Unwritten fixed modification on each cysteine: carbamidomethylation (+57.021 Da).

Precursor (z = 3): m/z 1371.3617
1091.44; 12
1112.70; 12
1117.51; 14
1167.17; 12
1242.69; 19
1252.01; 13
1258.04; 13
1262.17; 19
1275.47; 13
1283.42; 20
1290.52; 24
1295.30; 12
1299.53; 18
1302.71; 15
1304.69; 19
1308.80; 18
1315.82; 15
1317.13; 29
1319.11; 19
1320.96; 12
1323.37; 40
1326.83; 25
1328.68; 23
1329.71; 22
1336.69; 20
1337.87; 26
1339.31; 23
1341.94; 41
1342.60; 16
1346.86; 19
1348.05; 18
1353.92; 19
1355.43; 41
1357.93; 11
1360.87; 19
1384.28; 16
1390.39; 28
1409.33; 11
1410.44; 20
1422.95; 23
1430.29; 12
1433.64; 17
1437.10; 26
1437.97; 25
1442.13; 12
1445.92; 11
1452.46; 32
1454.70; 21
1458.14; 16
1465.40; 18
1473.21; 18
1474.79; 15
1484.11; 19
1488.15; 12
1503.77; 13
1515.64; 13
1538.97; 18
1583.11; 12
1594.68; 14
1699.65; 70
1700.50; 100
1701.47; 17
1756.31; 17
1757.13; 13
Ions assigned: no assignments
Likeliest peptide: unassigned
Observed mass: 4111.063 Da

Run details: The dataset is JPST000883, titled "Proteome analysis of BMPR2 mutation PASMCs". This sample is of Mus musculus origin. Digested with trypsin. Instrument of acquisition: Orbitrap Fusion ETD. Fragments were measured at unit resolution, so match them within 0.5 m/z.